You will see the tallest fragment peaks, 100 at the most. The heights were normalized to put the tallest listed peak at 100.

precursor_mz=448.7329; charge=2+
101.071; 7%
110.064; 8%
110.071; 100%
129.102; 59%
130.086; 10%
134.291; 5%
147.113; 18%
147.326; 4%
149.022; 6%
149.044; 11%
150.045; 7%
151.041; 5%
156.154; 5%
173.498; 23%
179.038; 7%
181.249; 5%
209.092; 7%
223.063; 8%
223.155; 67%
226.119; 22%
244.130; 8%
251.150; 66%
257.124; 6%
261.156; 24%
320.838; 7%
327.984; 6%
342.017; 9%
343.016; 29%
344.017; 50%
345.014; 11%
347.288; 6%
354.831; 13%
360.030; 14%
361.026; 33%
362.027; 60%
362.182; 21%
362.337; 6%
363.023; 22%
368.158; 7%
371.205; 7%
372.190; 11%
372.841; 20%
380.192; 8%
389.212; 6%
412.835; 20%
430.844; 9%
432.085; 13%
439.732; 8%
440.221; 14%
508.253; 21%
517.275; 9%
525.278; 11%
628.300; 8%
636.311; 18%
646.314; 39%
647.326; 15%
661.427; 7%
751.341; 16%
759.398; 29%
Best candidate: HLEQQNK
ID confidence: secure, 99%
Monoisotopic mass: 895.4512 Da; Explained intensity: 53%; Cleavages seen: 6 of 6; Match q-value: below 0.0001; Precursor neutral mass: 895.451 Da; Order not shown by the fragments: none
Marked peaks: y1 147.113, y2 261.156, y3 389.212, y4 517.275, y5 646.314, y6 759.398, b2 251.150, b3 380.192, b4 508.253, b5 636.311, y1-H2O 129.102, y1-NH3 130.086, y2-NH3 244.130, y3-H2O 371.205, y3-NH3 372.190, y5-H2O 628.300, b3-H2O 362.182, a2 223.155, precursor-H2O++ 439.732, precursor-NH3++ 440.221, QQ internal 257.124, immonium Q 101.071, immonium H 110.071

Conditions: Sample: Sus scrofa. Recorded for this sample: material: vocal fold; treatment: native (not decellularized). Digestion: trypsin. The instrument in this experiment was Orbitrap Fusion.